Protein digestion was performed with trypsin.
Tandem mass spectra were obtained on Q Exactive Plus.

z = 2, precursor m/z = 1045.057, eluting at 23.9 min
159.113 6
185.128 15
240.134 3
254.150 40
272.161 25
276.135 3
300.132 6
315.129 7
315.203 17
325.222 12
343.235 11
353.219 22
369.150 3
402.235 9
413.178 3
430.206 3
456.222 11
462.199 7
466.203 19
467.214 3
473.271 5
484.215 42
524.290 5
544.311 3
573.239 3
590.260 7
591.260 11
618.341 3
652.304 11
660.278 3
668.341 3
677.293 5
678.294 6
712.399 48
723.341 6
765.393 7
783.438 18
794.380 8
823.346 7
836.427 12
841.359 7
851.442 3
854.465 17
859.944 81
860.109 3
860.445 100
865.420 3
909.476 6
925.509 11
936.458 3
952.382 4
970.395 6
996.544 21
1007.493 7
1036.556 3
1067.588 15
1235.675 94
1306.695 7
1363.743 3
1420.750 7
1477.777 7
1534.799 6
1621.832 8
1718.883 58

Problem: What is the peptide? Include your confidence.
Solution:
  LASVPSGGGGAPAAAAAAPAAASPAK (99%)

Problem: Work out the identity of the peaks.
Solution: {"b2": 185.128, "internal APA": 240.134, "b3-H2O": 254.150, "b3": 272.161, "y3": 315.203, "b4-H2O": 353.219, "y4": 402.235, "internal PSGGGG": 413.178, "y5": 473.271, "y6": 544.311, "y15++": 618.341, "y8": 712.399, "b10-H2O": 765.393, "y9": 783.438, "b11-H2O": 836.427, "y10": 854.465, "y22++": 859.944, "y22++ 13C": 860.445, "y23++": 909.476, "y11": 925.509, "y12": 996.544, "y13": 1067.588, "y15": 1235.675, "y17": 1363.743, "y18": 1420.750, "y19": 1477.777, "y20": 1534.799, "y21": 1621.832, "y22": 1718.883}